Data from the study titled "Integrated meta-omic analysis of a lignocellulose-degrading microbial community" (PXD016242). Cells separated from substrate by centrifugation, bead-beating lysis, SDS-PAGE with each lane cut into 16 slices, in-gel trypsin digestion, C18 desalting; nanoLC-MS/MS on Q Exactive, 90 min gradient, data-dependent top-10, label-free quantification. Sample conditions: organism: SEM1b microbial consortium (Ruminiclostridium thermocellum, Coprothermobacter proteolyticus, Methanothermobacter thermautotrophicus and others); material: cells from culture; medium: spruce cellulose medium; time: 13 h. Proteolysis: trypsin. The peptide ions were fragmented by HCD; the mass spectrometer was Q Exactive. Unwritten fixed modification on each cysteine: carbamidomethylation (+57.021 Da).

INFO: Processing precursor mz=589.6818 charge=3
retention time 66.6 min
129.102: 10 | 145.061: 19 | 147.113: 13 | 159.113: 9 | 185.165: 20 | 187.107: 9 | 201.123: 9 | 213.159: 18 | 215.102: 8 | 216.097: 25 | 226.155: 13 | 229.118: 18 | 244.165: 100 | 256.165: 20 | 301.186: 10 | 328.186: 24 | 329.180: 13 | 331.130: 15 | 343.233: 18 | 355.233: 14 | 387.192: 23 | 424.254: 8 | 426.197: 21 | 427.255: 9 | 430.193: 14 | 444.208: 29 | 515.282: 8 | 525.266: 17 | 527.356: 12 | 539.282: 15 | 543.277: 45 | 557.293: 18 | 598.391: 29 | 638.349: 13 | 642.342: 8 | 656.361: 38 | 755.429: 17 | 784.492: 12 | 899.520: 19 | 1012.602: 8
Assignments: {"y1-H2O": 129.102, "b2": 145.061, "y1": 147.113, "SV-CO internal": 159.113, "VI-CO internal": 185.165, "SV internal": 187.107, "ID-CO internal": 201.123, "VI internal": 213.159, "DV internal": 215.102, "b3": 216.097, "y2-H2O": 226.155, "ID internal": 229.118, "y2": 244.165, "AAL internal": 256.165, "a4": 301.186, "IDV internal": 328.186, "b4": 329.180, "y3": 343.233, "VAAL internal": 355.233, "b5-H2O": 426.197, "DVIV internal": 427.255, "b5": 444.208, "a6": 515.282, "b6-H2O": 525.266, "y5": 527.356, "b6": 543.277, "y6": 598.391, "b7-H2O": 638.349, "b7": 656.361, "b8": 755.429, "y8": 784.492, "y9": 899.520, "y10": 1012.602}
Assignment: SGAIDVIVIDSVAALVPK, confident, 99%
Mods: none | Monoisotopic mass: 1766.0190 Da | Error: +2.6 ppm | Intensity explained: 86% | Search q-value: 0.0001 | Observed mass: 1766.024 Da | Residues whose order the peaks leave open: S1-G2, S11-V12, A14-L15